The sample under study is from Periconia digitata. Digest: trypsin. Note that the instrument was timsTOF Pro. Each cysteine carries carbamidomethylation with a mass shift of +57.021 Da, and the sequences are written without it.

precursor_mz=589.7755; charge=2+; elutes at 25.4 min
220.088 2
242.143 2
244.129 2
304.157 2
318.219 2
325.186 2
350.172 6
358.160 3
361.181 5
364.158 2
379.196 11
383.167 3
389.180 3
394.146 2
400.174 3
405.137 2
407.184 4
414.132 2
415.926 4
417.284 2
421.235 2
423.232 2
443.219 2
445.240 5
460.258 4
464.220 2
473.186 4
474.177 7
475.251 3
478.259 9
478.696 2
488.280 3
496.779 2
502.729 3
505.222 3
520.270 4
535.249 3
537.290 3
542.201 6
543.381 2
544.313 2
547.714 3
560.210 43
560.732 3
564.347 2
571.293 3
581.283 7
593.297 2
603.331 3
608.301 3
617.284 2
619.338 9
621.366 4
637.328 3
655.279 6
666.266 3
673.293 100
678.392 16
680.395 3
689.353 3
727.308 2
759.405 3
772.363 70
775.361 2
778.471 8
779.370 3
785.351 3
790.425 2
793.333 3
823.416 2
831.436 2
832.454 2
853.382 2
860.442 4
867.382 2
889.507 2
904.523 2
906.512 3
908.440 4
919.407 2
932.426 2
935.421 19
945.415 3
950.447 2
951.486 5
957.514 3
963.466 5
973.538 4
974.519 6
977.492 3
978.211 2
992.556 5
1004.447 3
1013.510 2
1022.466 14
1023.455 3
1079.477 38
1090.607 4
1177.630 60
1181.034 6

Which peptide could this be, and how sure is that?
VGSYVLSDMAH (0.99)

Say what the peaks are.
244.129 = b_3; 350.172 = int. SYV; 358.160 = y_3; 389.180 = b_4-H2O; 473.186 = y_4; 502.729 = y_9-H2O^2+; 542.201 = y_5-H2O; 560.210 = y_5; 619.338 = b_6; 655.279 = y_6-H2O; 673.293 = y_6; 772.363 = y_7; 935.421 = y_8; 1004.447 = y_9-H2O; 1022.466 = y_9; 1079.477 = y_10